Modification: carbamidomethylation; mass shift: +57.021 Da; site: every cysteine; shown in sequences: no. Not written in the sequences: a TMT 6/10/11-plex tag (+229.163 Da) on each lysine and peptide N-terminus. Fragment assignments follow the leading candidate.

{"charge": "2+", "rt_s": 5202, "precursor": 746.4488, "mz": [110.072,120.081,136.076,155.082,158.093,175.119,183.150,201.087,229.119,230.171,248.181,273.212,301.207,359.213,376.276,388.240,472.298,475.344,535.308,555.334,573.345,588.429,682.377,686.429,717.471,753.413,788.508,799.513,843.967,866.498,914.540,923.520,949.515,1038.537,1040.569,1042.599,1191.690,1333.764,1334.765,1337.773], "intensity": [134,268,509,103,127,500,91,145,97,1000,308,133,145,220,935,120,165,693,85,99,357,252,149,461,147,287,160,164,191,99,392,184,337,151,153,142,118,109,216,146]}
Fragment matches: 175.119 = y1 +R; 1191.690 = y11; 301.207 = b1 +A; 388.240 = b2 +S; 535.308 = b3 +F; 682.377 = b4 +F; 753.413 = b5 +A; 866.498 = b6 +I; 923.520 = b7 +G; 158.093 = y1-NH3; 273.212 = a1; 120.081 = imm(F); 230.171 = whole tag
Sequence: ASFFAIGPLLAR
ID confidence: 99%
Mods: only the fixed ones | Chemical formula: C69[13C]4H115N16[15N]O16 | Theoretical neutral mass: 1490.8812 Da | Precursor mass error: +1.2 ppm | Share of listed intensity explained: 32% | Bond coverage: 8 of 11 | Protein match: UDP-N-acetylglucosamine 1-carboxyvinyltransferase (murA, Q31QC2) | Protein's organism: Synechococcus elongatus | Precursor neutral mass: 1490.883 Da | Order not shown by the fragments: P8-A11
Looks chimeric with: ELTLLDQPYIRDPNISVAELVK, charge 4, m/z 746.93; its peaks: 376.276 = y1; 472.298 = b2; 475.344 = y2; 573.345 = b3; 588.429 = y3; 686.429 = b4; 717.471 = y4; 788.508 = y5; 799.513 = b5; 914.540 = b6; 1042.599 = b7

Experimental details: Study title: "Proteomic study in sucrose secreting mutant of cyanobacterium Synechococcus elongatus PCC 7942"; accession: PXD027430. The sample material stems from Synechococcus elongatus PCC 7942 = FACHB-805. The sample: strain: PCC 7942. Proteolysis was carried out with trypsin. Measurements were performed with Q Exactive HF as the instrument.